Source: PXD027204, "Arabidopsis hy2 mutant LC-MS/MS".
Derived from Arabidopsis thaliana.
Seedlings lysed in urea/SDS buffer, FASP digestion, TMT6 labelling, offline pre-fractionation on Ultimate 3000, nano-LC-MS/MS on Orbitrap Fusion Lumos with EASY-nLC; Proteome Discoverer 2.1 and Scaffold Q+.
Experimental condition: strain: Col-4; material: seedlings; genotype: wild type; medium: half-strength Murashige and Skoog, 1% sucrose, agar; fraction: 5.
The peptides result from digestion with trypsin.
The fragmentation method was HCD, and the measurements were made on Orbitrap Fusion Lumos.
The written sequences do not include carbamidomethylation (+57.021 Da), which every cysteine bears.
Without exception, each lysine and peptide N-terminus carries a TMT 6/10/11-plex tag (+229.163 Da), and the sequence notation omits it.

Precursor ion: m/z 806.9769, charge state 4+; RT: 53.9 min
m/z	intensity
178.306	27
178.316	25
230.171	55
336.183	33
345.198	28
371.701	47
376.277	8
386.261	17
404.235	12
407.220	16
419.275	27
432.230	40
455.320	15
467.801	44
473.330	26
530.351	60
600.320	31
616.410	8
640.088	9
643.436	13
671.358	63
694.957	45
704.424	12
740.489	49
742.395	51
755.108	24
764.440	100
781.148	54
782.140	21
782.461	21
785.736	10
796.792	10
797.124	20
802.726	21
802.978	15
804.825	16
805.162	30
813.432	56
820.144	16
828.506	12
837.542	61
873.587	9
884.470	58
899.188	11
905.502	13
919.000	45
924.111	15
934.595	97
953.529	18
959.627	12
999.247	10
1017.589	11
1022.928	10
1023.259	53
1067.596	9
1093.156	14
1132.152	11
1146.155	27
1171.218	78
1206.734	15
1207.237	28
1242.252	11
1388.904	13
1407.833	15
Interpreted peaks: 230.171: whole tag, 345.198: b1, 376.277: y1, 404.235: a2, 419.275: y6++, 432.230: b2, 455.320: y2-H2O, 467.801: y7++, 473.330: y2, 530.351: y3, 600.320: b4, 616.410: y11+++, 640.088: y12+++, 643.436: y4, 671.358: b5, 694.957: y9++, 740.489: y5, 742.395: b6, 764.440: b18+++, 781.148: y17+++, 796.792: b19+++, 797.124: b19+++ 13C, 802.726: precursor-NH3++++, 802.978: precursor-NH3++++ 13C, 804.825: y18+++, 805.162: y18+++ 13C, 813.432: b7, 828.506: y19+++, 837.542: y6, 873.587: y10++, 884.470: b8, 899.188: b22+++, 919.000: b16++, 924.111: y11++, 934.595: y7, 959.627: y12++, 1146.155: b18++, 1171.218: y17++, 1206.734: y18++, 1207.237: y18++ 13C, 1242.252: y19++, 1388.904: y9
First choice: DSPAAAAAPD[Dehydrated]GATATKPKPPPIGPK [low, 55%] or DSPAAAAAPDGAT[Dehydrated]ATKPKPPPIGPK [very low, 30%]
Measured neutral mass: 3223.878 Da